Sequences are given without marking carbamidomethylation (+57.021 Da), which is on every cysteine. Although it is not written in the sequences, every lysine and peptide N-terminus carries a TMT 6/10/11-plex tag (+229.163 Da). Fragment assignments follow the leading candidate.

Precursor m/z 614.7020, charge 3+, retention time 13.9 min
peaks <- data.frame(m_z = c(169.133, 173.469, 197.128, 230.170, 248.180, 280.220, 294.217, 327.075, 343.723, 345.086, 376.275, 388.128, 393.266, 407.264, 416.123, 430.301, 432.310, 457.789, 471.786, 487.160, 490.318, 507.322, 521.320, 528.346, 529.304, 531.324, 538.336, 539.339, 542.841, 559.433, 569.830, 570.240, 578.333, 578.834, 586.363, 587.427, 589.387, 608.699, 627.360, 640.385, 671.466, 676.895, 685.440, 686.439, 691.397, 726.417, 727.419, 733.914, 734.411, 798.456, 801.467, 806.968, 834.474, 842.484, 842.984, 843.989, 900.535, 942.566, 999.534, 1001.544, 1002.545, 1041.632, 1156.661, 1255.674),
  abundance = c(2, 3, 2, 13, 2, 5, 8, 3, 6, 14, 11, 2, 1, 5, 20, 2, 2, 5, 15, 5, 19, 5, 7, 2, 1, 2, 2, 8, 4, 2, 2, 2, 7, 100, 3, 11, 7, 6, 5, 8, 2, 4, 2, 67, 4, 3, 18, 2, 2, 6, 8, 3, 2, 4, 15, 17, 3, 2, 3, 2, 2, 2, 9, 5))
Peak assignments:
y1	376.275
y2	490.318
y3	589.387
y4	686.439
y4 2+	343.723
y5	801.467
y6	900.535
y9	1255.674
b1	587.427
b1 2+	294.217
b3 2+	407.264
b4	942.566
b4 2+	471.786
b5	1041.632
b5 2+	521.320
b6	1156.661
b6 2+	578.834
b7 2+	627.360
b8 2+	676.895
b9 2+	733.914
b6-H2O 2+	569.830
a1	559.433
parent-H2O 3+	608.699
internal PV-CO	169.133
internal PV	197.128
internal PEEVD	570.240
cleaved tag	230.170
b9 2+ isotope	734.411
Suggested sequence: KPEEVDPVNK
Confidence: 99%
PTMs: only the fixed ones | Elemental formula: C74[13C]12H143N16[15N]3O24 | Calculated monoisotopic mass: 1841.0867 Da | Precursor mass error: -1.4 ppm | Bond coverage: 8 of 9 | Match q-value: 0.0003 | Taxon: Chaetomium thermophilum | Measured neutral mass: 1841.084 Da | Order not shown by the fragments: P2-E3

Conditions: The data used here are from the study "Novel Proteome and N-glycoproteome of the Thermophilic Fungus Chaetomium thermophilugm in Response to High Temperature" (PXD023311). This one is from Thermochaetoides thermophila. Sample details: strain: CGMCC 3.17990; material: mycelium; medium: CCM medium; time: 3 days growth; temperature: 30, 50 and 55 °C mixed in one TMT set; fraction: 13. The proteins were cleaved with trypsin. MS2 spectra: HCD, acquired on Q Exactive Plus.